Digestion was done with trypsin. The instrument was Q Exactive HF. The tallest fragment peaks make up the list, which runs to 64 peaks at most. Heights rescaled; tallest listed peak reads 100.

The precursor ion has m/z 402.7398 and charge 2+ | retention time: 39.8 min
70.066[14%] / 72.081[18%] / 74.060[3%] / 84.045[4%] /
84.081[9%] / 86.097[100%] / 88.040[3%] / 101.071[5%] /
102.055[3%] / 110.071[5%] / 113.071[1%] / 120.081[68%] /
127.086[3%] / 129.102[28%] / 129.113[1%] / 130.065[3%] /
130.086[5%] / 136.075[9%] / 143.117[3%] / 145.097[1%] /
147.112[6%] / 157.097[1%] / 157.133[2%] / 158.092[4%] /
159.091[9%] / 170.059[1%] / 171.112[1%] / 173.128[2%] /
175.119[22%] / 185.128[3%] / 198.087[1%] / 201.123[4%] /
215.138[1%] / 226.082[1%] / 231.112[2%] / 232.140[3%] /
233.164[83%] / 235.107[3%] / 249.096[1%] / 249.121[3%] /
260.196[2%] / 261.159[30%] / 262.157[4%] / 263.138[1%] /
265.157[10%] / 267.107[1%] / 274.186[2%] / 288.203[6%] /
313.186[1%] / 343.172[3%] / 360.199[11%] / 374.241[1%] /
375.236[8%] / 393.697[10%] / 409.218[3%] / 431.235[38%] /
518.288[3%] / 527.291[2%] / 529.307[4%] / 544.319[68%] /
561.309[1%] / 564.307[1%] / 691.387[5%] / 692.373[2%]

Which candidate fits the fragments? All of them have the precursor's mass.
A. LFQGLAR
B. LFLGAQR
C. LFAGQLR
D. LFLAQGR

Option: D; peptide: LFLAQGR.

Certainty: 99%
What each peak is: y1 175.119, y2 232.140, y3 360.199, y4 431.235, y5 544.319, y6 691.387, b2 261.159, b3 374.241, y1-NH3 158.092, y3-NH3 343.172, y5-NH3 527.291, a2 233.164, int LA-CO 157.133, int LA 185.128, int LAQ 313.186, imm. Q-NH3 84.045, imm. L/I 86.097, imm. Q 101.071, imm. F 120.081, imm. R 129.113